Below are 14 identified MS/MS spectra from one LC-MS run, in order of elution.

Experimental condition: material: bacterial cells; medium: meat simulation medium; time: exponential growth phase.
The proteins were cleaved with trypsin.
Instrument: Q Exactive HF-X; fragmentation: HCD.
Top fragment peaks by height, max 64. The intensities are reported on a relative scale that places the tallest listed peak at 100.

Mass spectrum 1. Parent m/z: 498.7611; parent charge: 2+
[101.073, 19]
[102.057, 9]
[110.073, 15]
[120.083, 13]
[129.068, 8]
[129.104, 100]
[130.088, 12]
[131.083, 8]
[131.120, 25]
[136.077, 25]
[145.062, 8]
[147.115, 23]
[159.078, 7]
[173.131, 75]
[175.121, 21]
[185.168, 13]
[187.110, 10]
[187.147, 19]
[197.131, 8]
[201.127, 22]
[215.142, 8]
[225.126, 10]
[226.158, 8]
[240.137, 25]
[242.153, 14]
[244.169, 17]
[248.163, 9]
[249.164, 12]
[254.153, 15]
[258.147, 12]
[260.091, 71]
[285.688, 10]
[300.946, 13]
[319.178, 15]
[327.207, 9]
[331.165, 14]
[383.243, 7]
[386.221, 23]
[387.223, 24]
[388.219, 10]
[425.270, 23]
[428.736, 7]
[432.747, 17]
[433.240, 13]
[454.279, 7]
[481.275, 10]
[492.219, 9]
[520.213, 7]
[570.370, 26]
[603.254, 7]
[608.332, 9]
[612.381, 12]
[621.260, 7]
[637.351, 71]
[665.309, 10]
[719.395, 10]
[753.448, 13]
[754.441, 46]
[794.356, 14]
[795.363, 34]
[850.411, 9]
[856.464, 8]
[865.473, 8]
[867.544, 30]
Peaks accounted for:
637.351  y5
260.091  b3
425.270  y3
175.121  y1
110.073  imm. H
319.178  y5++
719.395  y6-NH3
145.062  b2
Proposed peptides:
1) SGDVPDHLR with an M+1 precursor | 0.90
Mods: none; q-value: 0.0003

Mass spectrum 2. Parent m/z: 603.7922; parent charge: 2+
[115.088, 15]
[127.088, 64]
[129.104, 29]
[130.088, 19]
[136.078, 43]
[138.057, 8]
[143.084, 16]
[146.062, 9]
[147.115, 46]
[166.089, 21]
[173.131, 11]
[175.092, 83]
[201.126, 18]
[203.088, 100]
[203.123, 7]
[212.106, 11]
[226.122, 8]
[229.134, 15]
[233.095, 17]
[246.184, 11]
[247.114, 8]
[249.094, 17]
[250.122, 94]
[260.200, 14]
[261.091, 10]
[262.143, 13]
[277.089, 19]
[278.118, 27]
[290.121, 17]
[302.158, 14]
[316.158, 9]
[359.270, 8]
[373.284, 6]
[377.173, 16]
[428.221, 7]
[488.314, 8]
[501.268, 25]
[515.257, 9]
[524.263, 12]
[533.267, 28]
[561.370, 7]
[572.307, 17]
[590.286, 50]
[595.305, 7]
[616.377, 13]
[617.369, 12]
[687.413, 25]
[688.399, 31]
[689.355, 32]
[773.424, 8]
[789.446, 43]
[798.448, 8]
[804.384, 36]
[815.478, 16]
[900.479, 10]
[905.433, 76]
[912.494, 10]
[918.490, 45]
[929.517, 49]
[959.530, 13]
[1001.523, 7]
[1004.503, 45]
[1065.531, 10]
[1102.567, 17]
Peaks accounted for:
203.088  b2
175.092  a2
905.433  y9
590.286  y6
147.115  y1
1004.503  y10
804.384  y8
689.355  y7
129.104  y1-H2O
533.267  y5
130.088  y1-NH3
377.173  y3
302.158  b3
262.143  y2
515.257  y5-H2O
Proposed peptides:
1) AMVTDVGGVDDK | 0.99
Mods: none; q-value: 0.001

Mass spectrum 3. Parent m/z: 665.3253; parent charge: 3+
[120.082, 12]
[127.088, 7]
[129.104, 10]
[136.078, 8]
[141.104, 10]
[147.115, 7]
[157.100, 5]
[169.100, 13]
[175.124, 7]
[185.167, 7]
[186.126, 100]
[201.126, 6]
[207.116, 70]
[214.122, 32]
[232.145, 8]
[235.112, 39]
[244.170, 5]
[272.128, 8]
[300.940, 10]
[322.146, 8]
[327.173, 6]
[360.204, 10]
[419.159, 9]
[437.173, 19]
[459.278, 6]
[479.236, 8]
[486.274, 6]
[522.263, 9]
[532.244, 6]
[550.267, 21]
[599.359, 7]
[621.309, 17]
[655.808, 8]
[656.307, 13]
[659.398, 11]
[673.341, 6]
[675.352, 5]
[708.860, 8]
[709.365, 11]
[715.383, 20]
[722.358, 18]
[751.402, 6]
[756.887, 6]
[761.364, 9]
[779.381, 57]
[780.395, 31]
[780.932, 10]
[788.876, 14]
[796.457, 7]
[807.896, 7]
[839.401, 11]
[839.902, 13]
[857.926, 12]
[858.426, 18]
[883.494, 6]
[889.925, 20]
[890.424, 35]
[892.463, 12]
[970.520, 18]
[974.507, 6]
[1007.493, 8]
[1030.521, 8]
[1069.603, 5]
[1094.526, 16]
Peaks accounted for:
186.126  a2
890.424  y16++ isotope
214.122  b2
889.925  y16++
858.426  y16-CH4SO++ isotope
970.520  y9
788.876  y14++
839.902  y15++ isotope
857.926  y16-CH4SO++
709.365  y13++ isotope
839.401  y15++
659.398  y6
360.204  y3
232.145  y2
708.860  y13++
175.124  y1
796.457  y7
883.494  y8
459.278  y4
673.341  y12++
Proposed peptides:
1) NVTTC(cam)AM(ox)EVSSHSLVQGR with an M+2 precursor | 0.99
Mods: carbamidomethylation on C5 and oxidation on M7; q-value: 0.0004

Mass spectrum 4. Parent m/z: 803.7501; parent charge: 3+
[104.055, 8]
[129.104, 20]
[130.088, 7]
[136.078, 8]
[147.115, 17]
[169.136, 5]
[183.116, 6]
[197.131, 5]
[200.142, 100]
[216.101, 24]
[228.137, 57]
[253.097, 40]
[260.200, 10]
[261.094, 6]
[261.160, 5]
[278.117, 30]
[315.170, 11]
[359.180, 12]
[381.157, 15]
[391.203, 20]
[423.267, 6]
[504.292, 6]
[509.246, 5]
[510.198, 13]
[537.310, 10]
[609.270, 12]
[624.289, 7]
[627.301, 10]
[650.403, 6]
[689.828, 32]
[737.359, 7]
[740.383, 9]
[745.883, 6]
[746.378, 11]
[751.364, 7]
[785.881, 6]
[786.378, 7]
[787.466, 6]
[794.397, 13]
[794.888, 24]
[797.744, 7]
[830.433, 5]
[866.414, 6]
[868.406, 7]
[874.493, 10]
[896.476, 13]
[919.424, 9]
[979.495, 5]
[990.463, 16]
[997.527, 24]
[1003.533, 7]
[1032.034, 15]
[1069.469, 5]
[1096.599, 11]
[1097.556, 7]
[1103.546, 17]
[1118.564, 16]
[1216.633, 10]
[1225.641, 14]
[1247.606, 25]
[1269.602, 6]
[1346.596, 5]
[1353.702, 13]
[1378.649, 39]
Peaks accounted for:
129.104  y1-H2O
147.115  y1
627.301  b5-H2O
104.055  imm. M
868.406  y7
1003.533  y18++
130.088  y1-NH3
737.359  y6
797.744  parent-NH3+++
1269.602  y11
509.246  y4
830.433  b7
Proposed peptides:
1) KC(cam)NELGKPVITATQMLDSM(ox)QK with an M+1 precursor | 0.90
Mods: carbamidomethylation on C2 and oxidation on M19; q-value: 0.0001

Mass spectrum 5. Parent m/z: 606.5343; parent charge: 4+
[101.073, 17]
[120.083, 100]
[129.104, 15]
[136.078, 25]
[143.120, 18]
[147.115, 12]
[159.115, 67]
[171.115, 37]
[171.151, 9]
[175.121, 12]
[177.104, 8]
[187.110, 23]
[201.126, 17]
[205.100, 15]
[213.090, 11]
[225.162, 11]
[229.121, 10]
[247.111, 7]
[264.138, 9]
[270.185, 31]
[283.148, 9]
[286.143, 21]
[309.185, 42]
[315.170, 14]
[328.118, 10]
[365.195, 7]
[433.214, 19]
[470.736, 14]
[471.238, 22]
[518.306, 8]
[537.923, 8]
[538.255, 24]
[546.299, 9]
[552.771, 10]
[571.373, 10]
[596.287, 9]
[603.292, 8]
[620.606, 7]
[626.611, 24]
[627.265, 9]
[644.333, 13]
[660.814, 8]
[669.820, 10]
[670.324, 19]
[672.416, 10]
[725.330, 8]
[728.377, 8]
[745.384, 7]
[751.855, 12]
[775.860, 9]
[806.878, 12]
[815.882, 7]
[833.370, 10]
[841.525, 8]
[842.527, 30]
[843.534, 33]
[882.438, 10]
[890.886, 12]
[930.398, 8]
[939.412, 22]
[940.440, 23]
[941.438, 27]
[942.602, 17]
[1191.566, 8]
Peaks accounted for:
120.083  imm. F
626.611  y16+++
939.412  y16++
286.143  GLD internal
433.214  b4
201.126  y2-NH3
129.104  y1-H2O
205.100  b2
644.333  y6
147.115  y1
890.886  y15++
833.370  y14++
328.118  PN(deam)D internal
882.438  y8
775.860  y13++
546.299  b5
660.814  y11++
518.306  a5
725.330  y12++
177.104  a2
603.292  y10++
745.384  y7
Proposed peptides:
1) FGLDLPN(deam)DTEDWHHTPEEAAK | 0.90
Mods: deamidation on N7

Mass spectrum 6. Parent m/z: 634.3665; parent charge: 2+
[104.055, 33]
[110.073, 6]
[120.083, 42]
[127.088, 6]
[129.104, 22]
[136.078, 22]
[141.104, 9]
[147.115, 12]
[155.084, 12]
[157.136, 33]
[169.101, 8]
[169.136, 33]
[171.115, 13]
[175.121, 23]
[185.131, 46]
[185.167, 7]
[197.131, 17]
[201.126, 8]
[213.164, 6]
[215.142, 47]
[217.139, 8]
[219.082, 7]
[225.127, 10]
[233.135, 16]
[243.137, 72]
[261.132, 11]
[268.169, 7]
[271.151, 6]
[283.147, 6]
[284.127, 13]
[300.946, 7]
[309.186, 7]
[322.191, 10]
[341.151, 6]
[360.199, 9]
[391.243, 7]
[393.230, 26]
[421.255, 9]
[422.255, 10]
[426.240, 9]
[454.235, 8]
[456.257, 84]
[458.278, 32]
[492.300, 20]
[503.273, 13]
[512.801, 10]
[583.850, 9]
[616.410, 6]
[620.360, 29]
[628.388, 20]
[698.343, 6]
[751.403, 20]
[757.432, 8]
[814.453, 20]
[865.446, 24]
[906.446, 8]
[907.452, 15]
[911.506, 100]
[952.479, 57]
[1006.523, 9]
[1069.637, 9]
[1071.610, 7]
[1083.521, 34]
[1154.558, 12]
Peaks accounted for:
911.506  y9
456.257  y9++
243.137  b2
215.142  a2
458.278  y4
175.121  y1
814.453  y8
628.388  y6
284.127  PGE internal
512.801  y10++
225.127  b2-H2O
757.432  y7
454.235  PGEGL internal
268.169  LPG internal
341.151  PGEG internal
Proposed peptides:
1) ELLPGEGLPSVR with an M+1 precursor | 0.99
Mods: none; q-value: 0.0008

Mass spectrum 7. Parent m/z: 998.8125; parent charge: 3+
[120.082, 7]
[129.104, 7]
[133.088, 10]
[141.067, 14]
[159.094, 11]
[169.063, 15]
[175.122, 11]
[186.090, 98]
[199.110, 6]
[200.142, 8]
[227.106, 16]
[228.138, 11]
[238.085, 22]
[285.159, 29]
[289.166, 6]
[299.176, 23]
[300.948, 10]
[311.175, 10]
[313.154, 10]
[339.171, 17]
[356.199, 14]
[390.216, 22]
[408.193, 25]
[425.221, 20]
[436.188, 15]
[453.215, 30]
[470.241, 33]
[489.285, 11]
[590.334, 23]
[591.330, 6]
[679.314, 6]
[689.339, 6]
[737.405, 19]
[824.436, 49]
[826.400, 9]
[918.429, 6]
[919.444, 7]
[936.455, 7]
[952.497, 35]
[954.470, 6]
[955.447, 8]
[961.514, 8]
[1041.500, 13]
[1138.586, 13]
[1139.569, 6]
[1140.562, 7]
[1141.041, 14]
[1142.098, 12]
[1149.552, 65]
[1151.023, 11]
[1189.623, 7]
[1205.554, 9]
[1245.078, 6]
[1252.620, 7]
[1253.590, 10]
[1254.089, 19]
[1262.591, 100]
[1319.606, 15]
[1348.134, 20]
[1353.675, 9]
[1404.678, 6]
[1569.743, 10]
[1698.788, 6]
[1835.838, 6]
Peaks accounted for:
1262.591  y21++
186.090  b2
1149.552  y19++
824.436  y7
952.497  y8
470.241  b5
453.215  b5-NH3
285.159  NLG internal
299.176  b3
590.334  y5
390.216  y3
1348.134  y23++
737.405  y6
1254.089  y21-NH3++
339.171  b4-NH3
227.106  PE internal
169.063  b2-NH3
1319.606  y22++
356.199  b4
1141.041  y19-NH3++
1138.586  y9
489.285  y4
228.138  NL internal
175.122  y1
159.094  imm. W
1253.590  y21-H2O++
1569.743  y13
1353.675  y11
1205.554  y20-NH3++
200.142  NL-CO internal
120.082  imm. F
1140.562  b11-H2O
1252.620  y10
918.429  y15++
199.110  PE-CO internal
679.314  b7-NH3
1698.788  y14
689.339  PEPFFA internal
1835.838  y15
289.166  y2
1404.678  y24++
Proposed peptides:
1) ANLGNPEPFFAHESETNWQSFTVTNR with an M+1 precursor | 0.99
Mods: none; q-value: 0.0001

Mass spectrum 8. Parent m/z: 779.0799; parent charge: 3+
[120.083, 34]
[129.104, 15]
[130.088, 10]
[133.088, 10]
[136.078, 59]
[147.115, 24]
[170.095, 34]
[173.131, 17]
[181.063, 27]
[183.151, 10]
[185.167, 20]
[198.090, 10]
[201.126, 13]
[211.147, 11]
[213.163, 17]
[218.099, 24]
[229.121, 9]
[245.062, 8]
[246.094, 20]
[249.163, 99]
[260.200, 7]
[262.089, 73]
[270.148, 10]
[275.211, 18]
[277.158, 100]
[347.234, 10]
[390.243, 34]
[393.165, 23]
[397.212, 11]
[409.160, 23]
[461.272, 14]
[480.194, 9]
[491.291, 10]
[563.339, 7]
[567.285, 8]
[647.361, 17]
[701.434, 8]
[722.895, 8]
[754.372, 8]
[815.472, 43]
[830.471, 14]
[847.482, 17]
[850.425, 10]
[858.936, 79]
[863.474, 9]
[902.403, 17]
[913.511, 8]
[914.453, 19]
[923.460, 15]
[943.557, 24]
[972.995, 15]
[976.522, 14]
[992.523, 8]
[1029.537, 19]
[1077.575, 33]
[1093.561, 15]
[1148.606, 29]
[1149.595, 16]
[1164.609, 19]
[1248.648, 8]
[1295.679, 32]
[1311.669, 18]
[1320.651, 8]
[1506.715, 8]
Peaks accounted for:
277.158  b2
249.163  a2
858.936  y15++
136.078  imm. Y
815.472  y7
390.243  b3
120.083  imm. F
147.115  y1
185.167  LV-CO internal
1029.537  y18++
914.453  y16-H2O++
275.211  y2
213.163  LV internal
923.460  y16++
972.995  y17++
129.104  y1-H2O
201.126  VE-CO internal
397.212  EPLG internal
211.147  PL internal
850.425  y15-NH3++
183.151  PL-CO internal
491.291  y4
130.088  y1-NH3
229.121  VE internal
1320.651  y11
1506.715  y13
Proposed peptides:
1) IYLVEPLGEFENDPNLTDKK with an M+1 precursor | 0.99
Mods: none; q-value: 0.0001

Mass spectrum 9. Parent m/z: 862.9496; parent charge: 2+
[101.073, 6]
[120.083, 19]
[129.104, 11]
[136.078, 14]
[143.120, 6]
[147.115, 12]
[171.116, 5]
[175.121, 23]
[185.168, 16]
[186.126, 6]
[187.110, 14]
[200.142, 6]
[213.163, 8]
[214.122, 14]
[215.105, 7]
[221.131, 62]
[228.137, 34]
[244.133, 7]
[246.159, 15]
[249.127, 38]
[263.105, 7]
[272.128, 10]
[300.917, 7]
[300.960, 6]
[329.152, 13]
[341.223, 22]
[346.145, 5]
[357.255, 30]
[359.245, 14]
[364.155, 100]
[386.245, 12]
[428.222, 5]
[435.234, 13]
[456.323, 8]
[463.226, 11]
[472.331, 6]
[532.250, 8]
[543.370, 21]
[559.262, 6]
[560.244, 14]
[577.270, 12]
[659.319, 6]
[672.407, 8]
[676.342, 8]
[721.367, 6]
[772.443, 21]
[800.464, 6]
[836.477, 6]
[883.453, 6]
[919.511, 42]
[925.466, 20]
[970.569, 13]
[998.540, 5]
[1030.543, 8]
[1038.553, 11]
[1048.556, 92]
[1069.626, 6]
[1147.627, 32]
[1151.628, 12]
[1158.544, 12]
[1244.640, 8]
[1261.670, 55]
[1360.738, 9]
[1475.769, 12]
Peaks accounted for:
364.155  b3
1048.556  y9
221.131  a2
1261.670  y11
919.511  y8
249.127  b2
1147.627  y10
175.121  y1
543.370  y5
772.443  y7
120.083  imm. F
246.159  y2
214.122  VN internal
560.244  b5-NH3
359.245  y3
187.110  DV-CO internal
329.152  DVN internal
1475.769  y13
577.270  b5
463.226  b4
1360.738  y12
676.342  b6
1030.543  y9-H2O
1244.640  y11-NH3
263.105  FD internal
215.105  DV internal
472.331  y4
186.126  VN-CO internal
559.262  b5-H2O
428.222  DVNV internal
346.145  b3-H2O
Proposed peptides:
1) TFDVNVEFNDALLAR with an M+1 precursor | 0.99
Mods: none; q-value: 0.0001

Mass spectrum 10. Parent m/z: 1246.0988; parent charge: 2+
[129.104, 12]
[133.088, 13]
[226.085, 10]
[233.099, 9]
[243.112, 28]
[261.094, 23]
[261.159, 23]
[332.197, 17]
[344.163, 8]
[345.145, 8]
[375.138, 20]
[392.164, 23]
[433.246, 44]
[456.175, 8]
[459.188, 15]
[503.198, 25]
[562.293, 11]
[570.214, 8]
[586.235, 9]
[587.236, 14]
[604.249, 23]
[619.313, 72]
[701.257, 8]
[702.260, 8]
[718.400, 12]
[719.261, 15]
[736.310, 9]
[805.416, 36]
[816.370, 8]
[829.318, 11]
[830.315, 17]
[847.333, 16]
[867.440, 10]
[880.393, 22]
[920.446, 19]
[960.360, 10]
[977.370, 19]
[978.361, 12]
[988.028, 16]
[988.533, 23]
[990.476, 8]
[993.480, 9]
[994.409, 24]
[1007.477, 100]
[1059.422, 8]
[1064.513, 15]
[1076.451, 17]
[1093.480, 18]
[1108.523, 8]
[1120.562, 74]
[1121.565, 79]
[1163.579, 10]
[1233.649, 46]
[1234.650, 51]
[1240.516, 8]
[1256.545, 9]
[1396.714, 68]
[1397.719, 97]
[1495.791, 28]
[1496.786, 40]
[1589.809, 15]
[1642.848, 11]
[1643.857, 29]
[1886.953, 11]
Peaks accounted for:
1007.477  y10
1397.719  y13 isotope
1121.565  y11 isotope
1120.562  y11
619.313  y6
1396.714  y13
1234.650  y12 isotope
1233.649  y12
433.246  y4
1496.786  y14 isotope
805.416  y8
1643.857  y15 isotope
1495.791  y14
243.112  NQ internal
503.198  b4
994.409  b8
261.094  b2
604.249  b5
261.159  y2
375.138  b3
920.446  y9
1093.480  b9
1076.451  b9-NH3
830.315  b7-NH3
332.197  y3
847.333  b7
459.188  NQTD internal
587.236  b5-H2O isotope
129.104  y1-H2O
1642.848  y15
562.293  y5
829.318  b7-H2O
1256.545  b10
233.099  a2
586.235  b5-H2O
345.145  QTD internal
344.163  NQT internal
Proposed peptides:
1) MENQTDQFVYIISDSVGETANK with an M+2 precursor | 0.99
Mods: none; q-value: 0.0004

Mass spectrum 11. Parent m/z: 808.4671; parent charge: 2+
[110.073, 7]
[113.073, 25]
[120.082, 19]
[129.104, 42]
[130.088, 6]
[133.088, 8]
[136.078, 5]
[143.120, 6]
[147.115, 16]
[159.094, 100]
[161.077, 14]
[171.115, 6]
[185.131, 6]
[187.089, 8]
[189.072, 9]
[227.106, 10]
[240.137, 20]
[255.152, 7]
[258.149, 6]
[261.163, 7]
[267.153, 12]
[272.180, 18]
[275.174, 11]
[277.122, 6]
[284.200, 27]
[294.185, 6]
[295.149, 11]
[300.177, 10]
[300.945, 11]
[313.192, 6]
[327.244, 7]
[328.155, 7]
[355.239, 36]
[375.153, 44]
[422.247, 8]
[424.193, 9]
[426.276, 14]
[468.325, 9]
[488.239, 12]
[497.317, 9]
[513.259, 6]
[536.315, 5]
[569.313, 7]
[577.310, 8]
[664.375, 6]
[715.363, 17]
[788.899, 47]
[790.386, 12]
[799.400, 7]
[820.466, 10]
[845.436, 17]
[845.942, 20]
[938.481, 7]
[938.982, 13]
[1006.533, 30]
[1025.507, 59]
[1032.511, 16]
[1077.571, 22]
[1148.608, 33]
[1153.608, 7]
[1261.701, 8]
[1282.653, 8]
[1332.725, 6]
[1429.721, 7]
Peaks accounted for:
129.104  y1-H2O
355.239  b4
1148.608  y11
1006.533  y9
284.200  b3
1077.571  y10
120.082  imm. F
147.115  y1
820.466  y7
468.325  b5
1261.701  y12
327.244  a4
294.185  y2
130.088  y1-NH3
664.375  y5
143.120  a2
171.115  b2
313.192  IAAG internal
1332.725  y13
536.315  y4
Proposed peptides:
1) GIIAIAAGEGVQELFK | 0.99
Mods: none; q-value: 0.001

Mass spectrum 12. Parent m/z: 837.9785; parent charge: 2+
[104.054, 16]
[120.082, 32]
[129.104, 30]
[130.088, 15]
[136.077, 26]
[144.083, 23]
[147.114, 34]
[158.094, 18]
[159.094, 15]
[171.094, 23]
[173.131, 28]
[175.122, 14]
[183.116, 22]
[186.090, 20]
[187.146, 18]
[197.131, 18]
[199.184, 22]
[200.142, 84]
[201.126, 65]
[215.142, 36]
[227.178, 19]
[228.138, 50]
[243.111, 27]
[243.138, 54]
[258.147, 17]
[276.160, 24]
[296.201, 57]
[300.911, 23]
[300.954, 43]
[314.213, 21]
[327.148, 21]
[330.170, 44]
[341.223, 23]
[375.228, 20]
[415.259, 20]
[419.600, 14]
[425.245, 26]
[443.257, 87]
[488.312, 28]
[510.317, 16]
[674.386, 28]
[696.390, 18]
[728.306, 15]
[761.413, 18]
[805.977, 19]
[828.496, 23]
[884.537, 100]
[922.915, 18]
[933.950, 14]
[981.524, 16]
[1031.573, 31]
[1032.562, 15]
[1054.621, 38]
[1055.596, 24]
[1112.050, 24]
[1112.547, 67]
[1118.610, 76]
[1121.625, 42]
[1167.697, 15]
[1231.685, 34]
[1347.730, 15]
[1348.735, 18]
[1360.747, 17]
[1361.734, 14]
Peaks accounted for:
884.537  y7
443.257  b4
1118.610  y9
201.126  b2
296.201  b3-H2O
330.170  SLE internal
1231.685  y10
147.114  y1
1031.573  y8
129.104  y1-H2O
173.131  a2
488.312  y4
674.386  y5
425.245  b4-H2O
276.160  y2
183.116  b2-H2O
314.213  b3
415.259  a4
375.228  y3
258.147  y2-H2O
1360.747  y11
104.054  imm. M
510.317  PLWL internal
1167.697  y10-CH4SO
130.088  y1-NH3
159.094  imm. W
Proposed peptides:
1) LSLEISM(ox)PLWLVEK with an M+1 precursor | 0.99
Mods: oxidation on M7; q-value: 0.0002

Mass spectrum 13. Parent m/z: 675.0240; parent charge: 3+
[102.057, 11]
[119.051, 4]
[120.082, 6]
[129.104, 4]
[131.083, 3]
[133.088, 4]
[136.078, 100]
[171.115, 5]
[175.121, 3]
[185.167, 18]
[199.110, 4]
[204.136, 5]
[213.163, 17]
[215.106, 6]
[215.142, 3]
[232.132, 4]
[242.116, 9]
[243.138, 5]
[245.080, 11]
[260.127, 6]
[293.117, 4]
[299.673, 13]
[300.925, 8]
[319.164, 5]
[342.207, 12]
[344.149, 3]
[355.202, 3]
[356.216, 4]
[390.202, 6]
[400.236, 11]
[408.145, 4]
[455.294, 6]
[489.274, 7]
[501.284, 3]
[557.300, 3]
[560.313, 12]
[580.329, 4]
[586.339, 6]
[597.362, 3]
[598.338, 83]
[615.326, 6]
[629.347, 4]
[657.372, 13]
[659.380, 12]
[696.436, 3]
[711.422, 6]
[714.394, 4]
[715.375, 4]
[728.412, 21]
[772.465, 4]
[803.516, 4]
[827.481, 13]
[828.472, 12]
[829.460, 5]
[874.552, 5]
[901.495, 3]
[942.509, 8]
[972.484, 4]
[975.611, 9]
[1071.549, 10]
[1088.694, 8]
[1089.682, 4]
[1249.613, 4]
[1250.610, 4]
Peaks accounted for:
136.078  imm. Y
560.313  y6
342.207  ELV internal
659.380  y7
102.057  imm. E
489.274  y5
390.202  y4
204.136  y2
319.164  y3
772.465  y8
129.104  y1-H2O
1250.610  b11 isotope
715.375  b7
1249.613  b11
901.495  y9
557.300  b5
Proposed peptides:
1) KEEAVASLYEELVAVADGK with an M+2 precursor | 0.90
Mods: none; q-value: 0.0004

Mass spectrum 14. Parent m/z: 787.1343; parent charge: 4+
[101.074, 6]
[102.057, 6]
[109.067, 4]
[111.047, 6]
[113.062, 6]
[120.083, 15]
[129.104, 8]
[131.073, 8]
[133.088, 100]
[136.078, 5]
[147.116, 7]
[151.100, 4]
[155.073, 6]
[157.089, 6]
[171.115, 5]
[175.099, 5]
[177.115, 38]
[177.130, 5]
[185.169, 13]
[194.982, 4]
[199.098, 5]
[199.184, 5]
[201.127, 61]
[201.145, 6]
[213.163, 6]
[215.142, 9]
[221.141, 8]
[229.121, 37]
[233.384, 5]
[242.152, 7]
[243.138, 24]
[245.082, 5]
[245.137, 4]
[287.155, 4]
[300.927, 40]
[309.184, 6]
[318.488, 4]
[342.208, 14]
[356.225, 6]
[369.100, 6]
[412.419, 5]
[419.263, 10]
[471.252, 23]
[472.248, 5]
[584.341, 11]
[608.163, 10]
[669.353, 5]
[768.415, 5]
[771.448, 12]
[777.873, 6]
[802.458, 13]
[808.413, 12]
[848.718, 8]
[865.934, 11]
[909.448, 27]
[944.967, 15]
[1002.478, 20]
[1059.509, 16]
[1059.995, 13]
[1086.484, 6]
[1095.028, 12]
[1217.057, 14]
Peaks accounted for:
201.127  a2
229.121  b2
909.448  y15++
471.252  b4
1002.478  y17++
1059.509  y18++
120.083  imm. F
944.967  y16++
1217.057  y21++
342.208  b3
808.413  y13++
1095.028  y19++
865.934  y14++
584.341  b5
129.104  y1-H2O
147.116  y1
102.057  imm. E
101.074  imm. Q
356.225  IIE internal
669.353  y11++
472.248  VKED internal
Proposed peptides:
1) DIIELQDEANDASDFMESVKEDIFKDK with an M+1 precursor | 0.98
Mods: none; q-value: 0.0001